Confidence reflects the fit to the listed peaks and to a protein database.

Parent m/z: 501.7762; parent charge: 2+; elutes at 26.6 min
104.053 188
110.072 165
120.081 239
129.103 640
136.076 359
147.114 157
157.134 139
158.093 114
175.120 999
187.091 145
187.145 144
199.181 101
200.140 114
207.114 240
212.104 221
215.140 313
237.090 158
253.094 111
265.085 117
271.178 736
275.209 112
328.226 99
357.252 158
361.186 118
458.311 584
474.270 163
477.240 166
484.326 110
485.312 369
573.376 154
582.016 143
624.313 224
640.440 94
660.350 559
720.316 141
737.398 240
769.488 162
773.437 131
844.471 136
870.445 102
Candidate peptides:
  ASAIWLGER (prob. 0.99)
Mods: none
Calculated mass: 1001.5294 Da
Error: +8.4 ppm
Protein: Solute-binding protein family 3/N-terminal domain-containing protein (DVU_2662, Q728E1)
Species: Nitratidesulfovibrio vulgaris
Order not fixed by the main ion series: A1-S2, G7-E8
Interpreted peaks:
104.053 188 none
110.072 165 none
120.081 239 none
129.103 640 none
136.076 359 none
147.114 157 none
157.134 139 none
158.093 114 y(1)-NH3
175.120 999 y(1)
187.091 145 none
187.145 144 none
199.181 101 none
200.140 114 none
207.114 240 none
212.104 221 b(3)-H2O
215.140 313 none
237.090 158 none
253.094 111 none
265.085 117 none
271.178 736 none
275.209 112 none
328.226 99 none
357.252 158 none
361.186 118 y(3)
458.311 584 none
474.270 163 y(4)
477.240 166 none
484.326 110 none
485.312 369 none
573.376 154 none
582.016 143 none
624.313 224 none
640.440 94 none
660.350 559 y(5)
720.316 141 none
737.398 240 none
769.488 162 none
773.437 131 y(6)
844.471 136 y(7)
870.445 102 none

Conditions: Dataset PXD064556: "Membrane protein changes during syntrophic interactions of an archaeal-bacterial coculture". Species in the dataset: Nitratidesulfovibrio vulgaris str. Hildenborough and Methanococcus maripaludis S2. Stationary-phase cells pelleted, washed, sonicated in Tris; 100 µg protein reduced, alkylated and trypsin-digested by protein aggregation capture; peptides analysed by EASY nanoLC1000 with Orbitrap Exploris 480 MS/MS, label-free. The sample: material: whole cells; medium: CCMA medium, anaerobic, 37 °C; time: stationary phase. Digestion: trypsin. MS2 spectra: HCD, acquired on Orbitrap Exploris 480.